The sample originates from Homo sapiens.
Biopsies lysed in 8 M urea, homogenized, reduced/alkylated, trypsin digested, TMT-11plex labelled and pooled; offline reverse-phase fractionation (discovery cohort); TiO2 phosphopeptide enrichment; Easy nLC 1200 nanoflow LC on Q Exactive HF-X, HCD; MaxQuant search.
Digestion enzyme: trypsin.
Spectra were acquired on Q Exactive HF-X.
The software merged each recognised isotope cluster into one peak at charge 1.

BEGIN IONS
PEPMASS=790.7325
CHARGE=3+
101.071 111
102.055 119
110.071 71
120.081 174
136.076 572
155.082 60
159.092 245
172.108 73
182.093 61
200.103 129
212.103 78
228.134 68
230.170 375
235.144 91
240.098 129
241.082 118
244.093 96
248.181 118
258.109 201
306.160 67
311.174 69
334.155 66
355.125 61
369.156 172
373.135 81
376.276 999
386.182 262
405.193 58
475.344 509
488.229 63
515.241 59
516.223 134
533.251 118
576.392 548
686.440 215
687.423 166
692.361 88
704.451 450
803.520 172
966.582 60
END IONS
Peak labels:
376.28 y1+
475.34 y2+
576.39 y3+
704.45 y4+
803.52 y5+
966.58 y6+
200.10 b2+
386.18 b3+
533.25 b4+
686.44 y4-H2O+
687.42 y4-NH3+
182.09 b2-H2O+
369.16 b3-NH3+
515.24 b4-H2O+
516.22 b4-NH3+
101.07 a1+
172.11 a2+
228.13 int. VQ
240.10 int. EQ-H2O
244.09 int. EN
258.11 int. EQ
306.16 int. WF-CO
334.16 int. WF
355.13 int. ENE-H2O
373.14 int. ENE
405.19 int. AWF
102.06 immonium E
120.08 immonium F
136.08 immonium Y
159.09 immonium W
230.17 intact tag
Best match: QAWFIENEEQEYVQTVK(tmt) - very strong, 99%
Precursor error: +0.6 ppm
Intensity explained: 90%
Protein's organism: Homo sapiens
Precursor neutral mass: 2369.176 Da